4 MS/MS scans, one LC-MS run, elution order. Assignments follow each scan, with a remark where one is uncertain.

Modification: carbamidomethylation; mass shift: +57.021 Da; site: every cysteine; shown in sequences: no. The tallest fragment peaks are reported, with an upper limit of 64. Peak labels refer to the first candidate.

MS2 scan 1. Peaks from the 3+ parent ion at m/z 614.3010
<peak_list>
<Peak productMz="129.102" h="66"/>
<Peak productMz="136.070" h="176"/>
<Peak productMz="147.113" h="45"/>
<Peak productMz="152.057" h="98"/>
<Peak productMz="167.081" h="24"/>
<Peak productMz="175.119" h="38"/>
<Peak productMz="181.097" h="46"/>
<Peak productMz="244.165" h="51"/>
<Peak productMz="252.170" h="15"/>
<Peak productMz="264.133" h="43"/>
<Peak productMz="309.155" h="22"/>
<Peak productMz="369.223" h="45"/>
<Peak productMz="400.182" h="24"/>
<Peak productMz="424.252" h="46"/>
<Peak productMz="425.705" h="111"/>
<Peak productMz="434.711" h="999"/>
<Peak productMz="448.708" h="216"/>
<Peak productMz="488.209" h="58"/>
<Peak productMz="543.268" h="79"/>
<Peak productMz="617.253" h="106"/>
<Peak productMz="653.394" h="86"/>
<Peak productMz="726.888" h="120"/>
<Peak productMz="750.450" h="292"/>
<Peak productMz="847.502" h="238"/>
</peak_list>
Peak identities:
m/z 129.10: y1-H2O
m/z 147.11: y1
m/z 309.16: PPN internal
m/z 400.18: b7-H3PO4 2+
m/z 424.25: y8 2+
m/z 448.71: b8-H3PO4 2+
m/z 488.21: b4
m/z 617.25: b5
m/z 653.39: y6
m/z 750.45: y7
m/z 847.50: y8
ID: SREDEIS[+79.9663]PPPPNPVVK
Assignment confidence: good
Calculated mass: 1839.8768 Da
Error: +2.4 ppm
Share of listed intensity explained: 39%
Observed mass: 1839.881 Da
Specificity: one end was not made by the enzyme

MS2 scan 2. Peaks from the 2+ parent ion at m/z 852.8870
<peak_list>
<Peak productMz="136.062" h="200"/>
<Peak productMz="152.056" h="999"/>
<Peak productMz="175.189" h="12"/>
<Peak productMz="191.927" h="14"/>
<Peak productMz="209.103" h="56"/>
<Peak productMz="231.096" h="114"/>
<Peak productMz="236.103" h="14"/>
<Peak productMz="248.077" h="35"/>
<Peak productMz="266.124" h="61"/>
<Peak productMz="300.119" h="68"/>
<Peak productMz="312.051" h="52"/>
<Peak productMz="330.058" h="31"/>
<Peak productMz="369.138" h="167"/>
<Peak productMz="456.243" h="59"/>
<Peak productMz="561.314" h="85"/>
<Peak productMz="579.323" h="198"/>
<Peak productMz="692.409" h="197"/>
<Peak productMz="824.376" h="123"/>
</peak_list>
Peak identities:
m/z 209.10: b2
m/z 231.10: y2
m/z 266.12: b3
m/z 300.12: y3-H3PO4
m/z 456.24: PSTGL internal
m/z 561.31: b6-H2O
m/z 579.32: b6
m/z 692.41: b7
ID: AHGLSLIPSTGLCS[+79.9663]PD
Assignment confidence: fair
Next best: AHGLSLIPS[+79.9663]TGLCSPD - speculative
Too few site-determining ions to place the modification firmly.
Observed mass: 1703.759 Da

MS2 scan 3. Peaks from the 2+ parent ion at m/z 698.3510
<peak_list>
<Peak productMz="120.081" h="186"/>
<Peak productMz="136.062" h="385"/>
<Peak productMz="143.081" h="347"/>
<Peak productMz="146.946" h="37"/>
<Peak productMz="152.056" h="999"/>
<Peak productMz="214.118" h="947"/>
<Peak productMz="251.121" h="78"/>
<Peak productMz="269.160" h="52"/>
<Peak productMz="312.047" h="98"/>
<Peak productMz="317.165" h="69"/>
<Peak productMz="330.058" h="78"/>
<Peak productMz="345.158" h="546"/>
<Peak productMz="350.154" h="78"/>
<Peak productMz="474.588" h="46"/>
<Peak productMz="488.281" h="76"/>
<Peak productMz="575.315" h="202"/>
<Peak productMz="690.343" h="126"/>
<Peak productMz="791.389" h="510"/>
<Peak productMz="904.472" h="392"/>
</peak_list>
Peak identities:
m/z 120.08: immonium F
m/z 143.08: b1
m/z 214.12: b2
m/z 317.17: a3
m/z 345.16: b3
m/z 350.15: AMF internal
m/z 488.28: y4
m/z 575.32: y5
m/z 690.34: y6
m/z 791.39: y7
m/z 904.47: y8
ID: [+43.0058]-VAMFLTDSNNIK
Assignment confidence: good
Calculated mass: 1394.6864 Da
Error: +0.7 ppm
Share of listed intensity explained: 66%
Observed mass: 1394.687 Da

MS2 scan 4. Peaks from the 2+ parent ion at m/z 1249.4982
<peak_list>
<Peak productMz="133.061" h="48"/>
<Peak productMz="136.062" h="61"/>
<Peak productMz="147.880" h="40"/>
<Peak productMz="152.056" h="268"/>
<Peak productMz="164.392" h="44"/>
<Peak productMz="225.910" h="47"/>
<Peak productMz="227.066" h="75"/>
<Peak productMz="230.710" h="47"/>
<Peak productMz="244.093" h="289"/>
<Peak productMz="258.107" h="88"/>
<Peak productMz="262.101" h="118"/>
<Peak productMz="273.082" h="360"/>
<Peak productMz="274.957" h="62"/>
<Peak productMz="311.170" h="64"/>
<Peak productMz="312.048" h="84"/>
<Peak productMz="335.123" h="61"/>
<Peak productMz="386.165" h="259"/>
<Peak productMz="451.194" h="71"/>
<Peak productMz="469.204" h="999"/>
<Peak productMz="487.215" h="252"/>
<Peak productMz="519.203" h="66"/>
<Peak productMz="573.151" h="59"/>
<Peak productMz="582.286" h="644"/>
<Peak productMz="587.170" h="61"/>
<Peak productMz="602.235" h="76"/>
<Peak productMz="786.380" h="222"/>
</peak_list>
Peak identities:
m/z 133.06: y1
m/z 244.09: y2-H2O
m/z 258.11: AGE internal
m/z 262.10: y2
m/z 273.08: b2
m/z 386.17: b3
m/z 469.20: b4-H2O
m/z 487.22: b4
m/z 519.20: y5
m/z 582.29: b5-H2O
m/z 786.38: b6
ID: [+43.0058]-DNLTLWTSDSAGEECDAAEGAEN
Assignment confidence: tentative
Observed mass: 2496.982 Da

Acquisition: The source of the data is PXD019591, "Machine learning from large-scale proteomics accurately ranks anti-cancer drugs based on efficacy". The sample was sourced from Homo sapiens. Recorded for this sample: material: cancer cell line. The digestion used trypsin. The instrument in this experiment was Q Exactive Plus.